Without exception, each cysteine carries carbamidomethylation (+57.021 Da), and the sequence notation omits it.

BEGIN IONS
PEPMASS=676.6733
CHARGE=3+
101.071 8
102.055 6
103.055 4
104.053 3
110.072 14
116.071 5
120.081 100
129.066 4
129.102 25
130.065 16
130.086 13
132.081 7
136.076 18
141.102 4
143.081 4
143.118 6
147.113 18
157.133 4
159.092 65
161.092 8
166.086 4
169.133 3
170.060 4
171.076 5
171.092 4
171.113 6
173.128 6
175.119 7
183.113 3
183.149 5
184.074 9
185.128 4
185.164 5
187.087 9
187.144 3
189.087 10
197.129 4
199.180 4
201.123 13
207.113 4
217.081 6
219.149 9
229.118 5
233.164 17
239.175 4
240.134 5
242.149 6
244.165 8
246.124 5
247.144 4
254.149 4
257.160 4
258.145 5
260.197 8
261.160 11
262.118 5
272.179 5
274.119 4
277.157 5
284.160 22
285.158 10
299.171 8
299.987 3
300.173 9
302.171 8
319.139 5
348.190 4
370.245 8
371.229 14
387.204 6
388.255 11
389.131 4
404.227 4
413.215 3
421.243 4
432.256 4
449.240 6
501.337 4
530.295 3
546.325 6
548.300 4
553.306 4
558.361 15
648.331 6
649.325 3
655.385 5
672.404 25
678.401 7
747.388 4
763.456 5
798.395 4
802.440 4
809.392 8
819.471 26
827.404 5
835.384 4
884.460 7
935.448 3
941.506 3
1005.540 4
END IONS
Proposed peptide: TSLFVDTGDSWFNGIQLK, 0.99
Monoisotopic mass: 2027.0000 Da
Precursor error: -1.0 ppm
Bond coverage: 10 of 17
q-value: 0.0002
Protein's organism: Neurospora crassa
Stretches of unproven order: T1-S2, V5-W11
Annotation: 101.07 = imm(Q), 120.08 = imm(F), 129.10 = y1-H2O, 130.09 = y1-NH3, 143.12 = int(GI-CO), 147.11 = y1, 159.09 = imm(W), 161.09 = a2, 171.08 = b2-H2O, 171.11 = int(GI), 173.13 = int(SL-CO), 183.11 = int(SL-H2O), 189.09 = b2, 201.12 = int(SL), 217.08 = int(DT), 219.15 = int(FV-CO), 233.16 = int(LF-CO), 242.15 = int(IQ), 246.12 = int(SW-CO), 247.14 = int(FV), 260.20 = y2, 261.16 = int(LF), 262.12 = int(FN), 274.12 = int(SW), 284.16 = b3-H2O, 285.16 = int(NGI), 299.17 = int(GIQ), 302.17 = b3, 319.14 = int(FNG), 348.19 = int(SLF), 370.25 = y3-H2O, 371.23 = y3-NH3, 388.26 = y3, 389.13 = int(DTGD), 413.22 = int(NGIQ), 421.24 = a4, 449.24 = b4, 501.34 = y4, 530.30 = b5-H2O, 558.36 = y5, 672.40 = y6, 802.44 = y7-NH3, 819.47 = y7

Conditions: Sample organism: Neurospora crassa. Recorded for this sample: strain: FGSC 2489; genotype: wild type; medium: Vogel's salts, pre-grown on 2% sucrose; treatment: glucomannodextrins; dose: 2 mM; time: 2 minute. The digesting enzyme was trypsin. Analysis was carried out on Q Exactive.